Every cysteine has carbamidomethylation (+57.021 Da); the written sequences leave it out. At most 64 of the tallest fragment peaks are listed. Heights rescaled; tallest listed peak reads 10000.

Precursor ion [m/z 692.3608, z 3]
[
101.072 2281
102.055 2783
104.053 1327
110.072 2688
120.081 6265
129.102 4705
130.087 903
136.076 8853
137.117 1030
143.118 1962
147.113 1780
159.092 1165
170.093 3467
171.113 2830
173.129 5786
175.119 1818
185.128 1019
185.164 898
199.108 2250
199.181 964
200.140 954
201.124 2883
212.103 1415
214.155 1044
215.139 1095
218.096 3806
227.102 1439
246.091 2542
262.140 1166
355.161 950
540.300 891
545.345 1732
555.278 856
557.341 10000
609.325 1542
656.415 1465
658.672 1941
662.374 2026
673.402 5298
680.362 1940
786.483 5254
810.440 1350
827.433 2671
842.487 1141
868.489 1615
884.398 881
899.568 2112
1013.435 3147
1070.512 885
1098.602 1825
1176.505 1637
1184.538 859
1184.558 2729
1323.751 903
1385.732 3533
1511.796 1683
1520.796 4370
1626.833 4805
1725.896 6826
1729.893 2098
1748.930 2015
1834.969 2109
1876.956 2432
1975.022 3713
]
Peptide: TPEQVAEEEYLIQELRK
Confidence: almost certain
Modifications: none; Formula: C91H147N23O32; Share of listed intensity explained: 36%; Bonds covered: 10 of 16; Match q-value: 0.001; Neutral mass: 2074.061 Da; Order not shown by the fragments: T1-P2, E3-Q4, A6-E8, E14-R16
Peak assignments: 101.072 is Q immonium, 102.055 is E immonium, 129.102 is y1-H2O, 130.087 is y1-NH3, 136.076 is Y immonium, 147.113 is y1, 171.113 is a2, 199.108 is b2, 200.140 is y3-NH3++, 355.161 is int PEQ, 545.345 is y4, 555.278 is b5, 673.402 is y5, 786.483 is y6, 810.440 is y13++, 884.398 is b8, 899.568 is y7, 1013.435 is b9, 1176.505 is b10, 1520.796 is y12, 1876.956 is y15

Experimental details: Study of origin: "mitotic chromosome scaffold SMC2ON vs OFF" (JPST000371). Sampled organism(s): Gallus gallus. The study compares the protein composition of mitotic chromosome scaffolds from chicken cells with the condensin subunit SMC2 switched on or off. It uses SILAC labelling so that both conditions are mixed and quantified within the same runs. Digestion enzyme: trypsin. The peptides were measured on LTQ Orbitrap Velos.